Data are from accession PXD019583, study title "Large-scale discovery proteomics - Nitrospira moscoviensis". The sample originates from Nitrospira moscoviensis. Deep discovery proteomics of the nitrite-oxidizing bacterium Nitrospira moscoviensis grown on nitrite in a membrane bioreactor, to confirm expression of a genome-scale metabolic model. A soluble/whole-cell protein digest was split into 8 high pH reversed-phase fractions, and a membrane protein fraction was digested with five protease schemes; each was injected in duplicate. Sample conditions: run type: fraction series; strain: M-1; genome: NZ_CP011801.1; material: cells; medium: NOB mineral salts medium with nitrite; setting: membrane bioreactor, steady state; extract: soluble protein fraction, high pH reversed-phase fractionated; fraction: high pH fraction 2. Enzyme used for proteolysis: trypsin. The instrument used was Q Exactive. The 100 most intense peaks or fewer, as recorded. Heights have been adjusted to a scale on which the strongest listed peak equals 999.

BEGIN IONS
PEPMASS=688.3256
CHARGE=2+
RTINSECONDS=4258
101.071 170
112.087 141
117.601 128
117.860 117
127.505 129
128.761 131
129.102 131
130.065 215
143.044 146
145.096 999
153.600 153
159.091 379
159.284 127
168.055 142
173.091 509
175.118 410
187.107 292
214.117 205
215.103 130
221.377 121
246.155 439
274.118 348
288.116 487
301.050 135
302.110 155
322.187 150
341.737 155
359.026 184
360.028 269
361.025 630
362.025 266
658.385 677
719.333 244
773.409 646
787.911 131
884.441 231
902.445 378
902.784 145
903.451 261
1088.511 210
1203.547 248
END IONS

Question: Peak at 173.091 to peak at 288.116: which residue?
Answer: Spacing 115.025 -> aspartate (D), residue mass 115.027.

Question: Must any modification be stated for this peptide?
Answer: No modification to report.

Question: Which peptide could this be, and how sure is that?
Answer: {"TADWEDGLLEAR": "99%"}

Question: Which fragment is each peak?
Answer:
ion	m/z
a2	145.096
y6	658.385
y7	773.409
b2	173.091
b3	288.116
y2	246.155
y1	175.118
immonium W	159.091
y8	902.445
int(DW-CO)	274.118
y8 13C	903.451
y10	1203.547
y8-H2O	884.441
int(DW)	302.110
immonium R-NH3	112.087

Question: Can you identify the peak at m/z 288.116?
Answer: m/z 288.116, ion b3, the first 3 residues (TAD), charge 1+.

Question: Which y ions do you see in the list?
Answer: y1, y2, y6, y7, y8 and y10.

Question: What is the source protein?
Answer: O-methyltransferase, family 2:Generic methyltransferase (NITMOv2_1322, A0A0K2G9Y2), residues 322 to 333.